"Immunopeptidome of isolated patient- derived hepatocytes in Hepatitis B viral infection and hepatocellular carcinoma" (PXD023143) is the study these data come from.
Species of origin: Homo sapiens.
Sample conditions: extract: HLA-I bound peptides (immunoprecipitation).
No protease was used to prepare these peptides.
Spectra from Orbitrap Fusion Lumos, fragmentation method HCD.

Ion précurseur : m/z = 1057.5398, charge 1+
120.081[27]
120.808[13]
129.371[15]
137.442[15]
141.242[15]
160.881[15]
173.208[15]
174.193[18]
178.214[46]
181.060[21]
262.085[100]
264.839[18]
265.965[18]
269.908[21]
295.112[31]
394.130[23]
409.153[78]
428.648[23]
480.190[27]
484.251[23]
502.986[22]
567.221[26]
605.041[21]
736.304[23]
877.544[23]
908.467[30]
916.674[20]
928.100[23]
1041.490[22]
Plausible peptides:
- NM(+15.99)FASVFLL (very strong)
PTMs: oxidation on M2 | Monoisotopic mass: 1056.5314 Da | Mass error: +1.1 ppm | Explained intensity: 33% | Backbone bonds with an ion: 4 of 8 | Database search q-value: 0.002 | Protein: C3a anaphylatoxin chemotactic receptor (C3AR1, Q16581) | Protein's organism: Homo sapiens | Residues whose order the peaks leave open: N1-M2, V6-L9
Labelled peaks: 262.09 -> b2, 409.15 -> b3, 480.19 -> b4, 120.08 -> imm(F), 567.22 -> b5